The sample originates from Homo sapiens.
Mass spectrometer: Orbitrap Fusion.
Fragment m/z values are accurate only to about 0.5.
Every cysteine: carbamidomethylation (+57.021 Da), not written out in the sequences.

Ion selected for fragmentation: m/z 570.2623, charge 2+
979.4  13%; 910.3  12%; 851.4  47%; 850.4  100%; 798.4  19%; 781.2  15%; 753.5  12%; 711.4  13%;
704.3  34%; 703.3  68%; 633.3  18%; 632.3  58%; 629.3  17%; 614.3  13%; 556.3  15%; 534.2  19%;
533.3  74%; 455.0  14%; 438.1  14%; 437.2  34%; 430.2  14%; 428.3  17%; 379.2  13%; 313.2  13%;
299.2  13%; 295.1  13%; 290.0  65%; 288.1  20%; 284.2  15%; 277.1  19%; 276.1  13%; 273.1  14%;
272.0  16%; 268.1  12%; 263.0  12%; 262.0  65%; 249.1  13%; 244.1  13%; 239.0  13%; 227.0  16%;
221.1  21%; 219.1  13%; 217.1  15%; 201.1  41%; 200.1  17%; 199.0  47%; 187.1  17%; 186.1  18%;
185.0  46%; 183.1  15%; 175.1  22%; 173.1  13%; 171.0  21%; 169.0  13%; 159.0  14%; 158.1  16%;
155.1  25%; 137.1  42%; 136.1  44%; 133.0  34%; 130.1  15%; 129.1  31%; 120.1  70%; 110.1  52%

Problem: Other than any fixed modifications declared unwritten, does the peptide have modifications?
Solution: Yes. Modification entry: a heavy SILAC label on R9.

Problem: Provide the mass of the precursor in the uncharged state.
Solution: 1138.510 Da, which is the difference m/z − 1.00728 multiplied by 2.

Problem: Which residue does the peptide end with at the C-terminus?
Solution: It is arginine (R).

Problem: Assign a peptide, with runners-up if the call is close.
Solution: CEFAVGYQR[+10.0083] (0.99)

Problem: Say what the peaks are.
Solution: y7+ = 850.4 | y4+ = 533.3 | immonium F = 120.1 | y6+ = 703.3 | a2+ = 262.0 | b2+ = 290.0 | y5+ = 632.3 | y7+ 13C = 851.4 | y1+ = 185.0 | immonium Y = 136.1 | a1+ = 133.0 | b3+ = 437.2 | y6+ 13C = 704.3 | y4+ 13C = 534.2 | y5+ 13C = 633.3 | b2-H2O+ = 272.0 | y2-H2O+ = 295.1 | y2+ = 313.2 | y8+ = 979.4

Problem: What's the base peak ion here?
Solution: The peak at m/z 850.4 comes from y7+, that is, the last 7 residues (FAVGYQR), charge 1+.

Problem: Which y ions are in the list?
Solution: y1, y2, y4, y5, y6, y7 and y8.

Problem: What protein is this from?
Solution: Leucine--tRNA ligase, cytoplasmic (LARS1, Q9P2J5), residues 70 to 78.

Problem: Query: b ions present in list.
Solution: b2 and b3.